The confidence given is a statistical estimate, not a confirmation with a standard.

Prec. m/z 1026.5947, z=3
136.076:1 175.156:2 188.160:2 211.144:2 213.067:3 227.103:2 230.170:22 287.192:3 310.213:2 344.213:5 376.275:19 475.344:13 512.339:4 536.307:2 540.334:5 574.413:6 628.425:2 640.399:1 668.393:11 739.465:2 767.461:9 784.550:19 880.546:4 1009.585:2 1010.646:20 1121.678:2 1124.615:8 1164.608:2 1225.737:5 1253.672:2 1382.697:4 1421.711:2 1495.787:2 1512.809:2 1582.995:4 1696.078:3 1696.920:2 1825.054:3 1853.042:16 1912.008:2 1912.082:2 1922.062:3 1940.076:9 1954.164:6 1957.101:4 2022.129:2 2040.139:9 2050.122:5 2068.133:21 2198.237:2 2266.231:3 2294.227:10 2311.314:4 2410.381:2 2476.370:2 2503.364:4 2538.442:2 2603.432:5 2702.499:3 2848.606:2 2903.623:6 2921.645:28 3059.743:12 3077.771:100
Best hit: (tmt)-GGPVQVLEDEELK(tmt)SQPEPLVVK(tmt)
Posterior probability: 99%
Modifications: a TMT 6/10/11-plex tag on the N-terminus, a TMT 6/10/11-plex tag on K13 and a TMT 6/10/11-plex tag on K22
Chemical formula: C130[13C]12H236N29[15N]3O42
Calculated mass: 3076.7629 Da
Precursor mass error: -0.2 ppm
Share of listed intensity explained: 83%
Bond coverage: 17 of 21
Organism: Homo sapiens
Neutral mass: 3076.762 Da
Assigned peaks:
y1	376.28
y2	475.34
y3	574.41
y5	784.55
y7	1010.65
y9	1225.74
y10	1583.00
y11	1696.08
y13	1954.16
y15	2198.24
y16	2311.31
y17	2410.38
y18	2538.44
b1	287.19
b2	344.21
b4	540.33
b5	668.39
b6	767.46
b7	880.55
b8	1009.59
b9	1124.62
b11	1382.70
b12	1495.79
b13	1853.04
b14	1940.08
b15	2068.13
b17	2294.23
b20	2603.43
b21	2702.50
y8-NH3	1121.68
b14-H2O	1922.06
b15-H2O	2050.12
a4	512.34
a5	640.40
a6	739.47
a13	1825.05
a14	1912.08
a15	2040.14
a17	2266.23
parent	3077.77
int. PL	211.14
int. PE	227.10
int. PLV	310.21
int. PEPLV	536.31
tag ion	230.17

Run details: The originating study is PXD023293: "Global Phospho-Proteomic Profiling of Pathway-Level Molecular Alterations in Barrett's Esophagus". The sample originates from Homo sapiens. The peptides result from digestion with trypsin. Tandem mass spectra were obtained on Q Exactive HF-X. Where isotope peaks gave a fragment's charge, it was converted to its singly charged m/z.